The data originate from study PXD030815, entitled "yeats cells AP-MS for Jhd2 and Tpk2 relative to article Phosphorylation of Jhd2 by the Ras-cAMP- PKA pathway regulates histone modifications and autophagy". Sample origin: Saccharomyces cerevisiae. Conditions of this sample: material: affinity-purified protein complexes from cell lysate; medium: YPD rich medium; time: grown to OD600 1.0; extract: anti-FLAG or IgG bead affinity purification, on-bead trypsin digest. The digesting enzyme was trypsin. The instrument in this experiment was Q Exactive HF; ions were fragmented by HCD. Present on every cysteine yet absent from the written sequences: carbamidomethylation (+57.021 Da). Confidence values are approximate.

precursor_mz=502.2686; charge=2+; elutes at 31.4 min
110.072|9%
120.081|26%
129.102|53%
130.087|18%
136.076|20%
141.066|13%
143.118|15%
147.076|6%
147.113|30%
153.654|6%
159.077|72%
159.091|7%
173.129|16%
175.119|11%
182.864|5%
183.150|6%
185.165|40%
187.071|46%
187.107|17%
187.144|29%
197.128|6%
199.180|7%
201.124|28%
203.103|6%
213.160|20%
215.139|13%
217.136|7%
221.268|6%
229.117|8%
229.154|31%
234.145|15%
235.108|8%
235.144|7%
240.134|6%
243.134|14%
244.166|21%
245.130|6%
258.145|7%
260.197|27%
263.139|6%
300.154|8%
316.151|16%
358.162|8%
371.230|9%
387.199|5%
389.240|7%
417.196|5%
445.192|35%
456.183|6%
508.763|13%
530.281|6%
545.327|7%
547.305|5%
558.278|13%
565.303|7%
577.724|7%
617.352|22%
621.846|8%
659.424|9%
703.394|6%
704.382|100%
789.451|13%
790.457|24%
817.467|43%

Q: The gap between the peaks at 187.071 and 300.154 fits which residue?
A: The difference is 113.083, which corresponds to leucine or isoleucine (L/I), residue mass 113.084.

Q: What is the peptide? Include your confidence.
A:
#1 DALSDLEIK (firm, 99%)

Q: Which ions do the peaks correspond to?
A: 129.102 [y1-H2O]; 130.087 [y1-NH3]; 147.113 [y1]; 159.077 [a2]; 187.071 [b2]; 260.197 [y2]; 300.154 [b3]; 316.151 [internal LSD]; 358.162 [internal DLE]; 371.230 [y3-H2O]; 389.240 [y3]; 445.192 [internal SDLE]; 617.352 [y5]; 704.382 [y6]; 817.467 [y7]

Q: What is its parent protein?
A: Ribonucleoside-diphosphate reductase small chain 1 (RNR2, P09938), residues 12 to 20.

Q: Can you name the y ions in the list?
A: y1, y2, y3, y5, y6 and y7.

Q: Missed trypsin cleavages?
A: No missed cleavages.

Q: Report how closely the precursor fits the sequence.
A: The theoretical m/z is 502.2689, which gives an error of -0.7 ppm.